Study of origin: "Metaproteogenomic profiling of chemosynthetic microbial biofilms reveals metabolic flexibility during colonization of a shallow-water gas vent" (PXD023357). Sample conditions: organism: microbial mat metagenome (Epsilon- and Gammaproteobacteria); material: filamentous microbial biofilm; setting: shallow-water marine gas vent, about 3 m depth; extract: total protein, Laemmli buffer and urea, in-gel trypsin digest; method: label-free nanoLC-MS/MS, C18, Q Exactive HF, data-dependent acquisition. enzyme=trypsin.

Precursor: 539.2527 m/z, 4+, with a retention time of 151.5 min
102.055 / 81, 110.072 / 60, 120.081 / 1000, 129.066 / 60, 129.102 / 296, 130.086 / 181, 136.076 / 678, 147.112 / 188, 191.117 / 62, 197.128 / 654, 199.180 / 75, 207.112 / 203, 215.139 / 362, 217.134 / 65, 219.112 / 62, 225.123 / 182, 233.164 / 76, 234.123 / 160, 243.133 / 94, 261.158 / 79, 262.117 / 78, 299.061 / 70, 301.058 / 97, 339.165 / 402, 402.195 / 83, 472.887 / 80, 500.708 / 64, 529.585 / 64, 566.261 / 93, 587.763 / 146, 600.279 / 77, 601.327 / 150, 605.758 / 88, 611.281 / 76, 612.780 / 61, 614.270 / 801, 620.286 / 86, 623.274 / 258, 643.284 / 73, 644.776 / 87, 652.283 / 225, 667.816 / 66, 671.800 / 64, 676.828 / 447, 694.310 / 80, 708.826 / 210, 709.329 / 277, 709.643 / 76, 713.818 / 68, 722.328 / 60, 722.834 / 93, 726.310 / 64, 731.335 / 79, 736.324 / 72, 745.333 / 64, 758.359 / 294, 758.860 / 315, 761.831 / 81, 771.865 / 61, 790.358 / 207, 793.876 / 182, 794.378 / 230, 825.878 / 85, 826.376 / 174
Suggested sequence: ELNFAYLEINPFVM(ox)QGSK + a calcium ion in place of two protons (+37.947 Da) (site open) (confidence 40%)
Observed mass: 2152.982 Da
Assignments: 120.081: F immonium; 136.076: Y immonium; 676.828: y12-CH4SO^2; 339.165: b3-H2O; 215.139: a2; 758.860: y13-CH4SO^2 M+1; 129.102: y1-H2O; 758.359: y13-CH4SO^2; 709.329: y12^2 M+1; 794.378: y7-H2O; 652.283: y11^2; 708.826: y12^2; 790.358: y13^2; 147.112: y1; 793.876: y14-CH4SO^2; 225.123: b2-H2O; 130.086: y1-NH3; 601.327: y6-CH4SO; 243.133: b2; 566.261: y5; 620.286: y11-CH4SO^2; 825.878: y14^2; 402.195: y4-NH3; 102.055: a1; 643.284: y11-H2O^2